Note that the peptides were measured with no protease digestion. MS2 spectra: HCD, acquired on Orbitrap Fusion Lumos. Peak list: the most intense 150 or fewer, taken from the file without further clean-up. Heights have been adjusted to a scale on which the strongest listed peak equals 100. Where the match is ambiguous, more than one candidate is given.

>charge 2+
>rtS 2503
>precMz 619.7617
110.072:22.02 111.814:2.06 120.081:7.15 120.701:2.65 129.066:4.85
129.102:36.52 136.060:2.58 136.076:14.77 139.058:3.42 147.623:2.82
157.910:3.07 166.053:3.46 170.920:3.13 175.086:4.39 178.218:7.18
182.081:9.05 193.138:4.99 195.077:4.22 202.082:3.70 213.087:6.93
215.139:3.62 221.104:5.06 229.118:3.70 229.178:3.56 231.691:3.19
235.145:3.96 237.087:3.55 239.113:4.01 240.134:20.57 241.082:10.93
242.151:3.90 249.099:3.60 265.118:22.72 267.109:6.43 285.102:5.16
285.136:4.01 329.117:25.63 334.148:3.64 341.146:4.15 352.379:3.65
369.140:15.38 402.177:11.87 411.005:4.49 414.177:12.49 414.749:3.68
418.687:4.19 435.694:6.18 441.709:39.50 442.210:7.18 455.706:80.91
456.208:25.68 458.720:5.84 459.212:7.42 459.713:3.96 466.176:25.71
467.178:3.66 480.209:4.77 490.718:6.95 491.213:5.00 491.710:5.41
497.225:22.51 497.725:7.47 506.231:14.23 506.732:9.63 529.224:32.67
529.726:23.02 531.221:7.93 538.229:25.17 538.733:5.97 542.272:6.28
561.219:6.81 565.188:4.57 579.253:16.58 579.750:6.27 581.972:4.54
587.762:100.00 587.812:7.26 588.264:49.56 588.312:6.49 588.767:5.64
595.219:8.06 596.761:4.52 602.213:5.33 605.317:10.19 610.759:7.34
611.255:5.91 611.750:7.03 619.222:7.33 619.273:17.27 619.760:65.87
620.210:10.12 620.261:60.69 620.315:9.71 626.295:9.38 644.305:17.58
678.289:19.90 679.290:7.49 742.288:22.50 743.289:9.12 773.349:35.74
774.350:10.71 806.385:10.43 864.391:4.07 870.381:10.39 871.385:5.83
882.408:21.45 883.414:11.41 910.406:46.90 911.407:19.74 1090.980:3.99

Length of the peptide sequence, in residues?
Peptide length = 9 residues.

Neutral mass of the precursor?
1237.509 Da, from (m/z − 1.00728) × 2.

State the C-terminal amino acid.
Tyrosine (Y).

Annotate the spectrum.
110.072 imm(H), 120.081 imm(F), 136.076 imm(Y), 182.081 y1, 213.087 a2, 239.113 int. EH-CO, 241.082 b2, 249.099 int. EH-H2O, 265.118 y2-CH4SO, 267.109 int. EH, 285.102 int. HM[Oxidation], 329.117 y2, 341.146 a3, 369.140 b3, 402.177 y3-CH4SO, 414.177 int. FEH, 435.694 y6++, 455.706 b7++, 456.208 b7++ isotope, 466.176 y3, 467.178 y3 isotope, 480.209 b4-NH3, 490.718 y7-H2O++, 491.213 y7-NH3++, 529.224 b8++, 529.726 b8++ isotope, 531.221 y4-CH4SO, 542.272 int. KFEH, 587.762 prec-CH4SO++, 588.264 prec-CH4SO++ isotope, 588.767 prec-CH4SO++ 2nd isotope, 595.219 y4, 610.759 prec-H2O++, 611.255 prec-H2O++ isotope, 619.760 prec++, 620.261 prec++ isotope, 626.295 b5-H2O, 644.305 b5, 678.289 y5-CH4SO, 679.290 y5-CH4SO isotope, 742.288 y5, 743.289 y5 isotope, 773.349 b6, 774.350 b6 isotope, 806.385 y6-CH4SO, 870.381 y6, 871.385 y6 isotope, 882.408 a7, 883.414 a7 isotope, 910.406 b7, 911.407 b7 isotope

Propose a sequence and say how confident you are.
[Gln->pyro-Glu]-QEQKFEHM[Oxidation]Y (almost certain)

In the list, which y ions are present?
y1, y2, y3, y4, y5 and y6.

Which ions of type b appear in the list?
b2, b3, b5, b6, b7 and b8.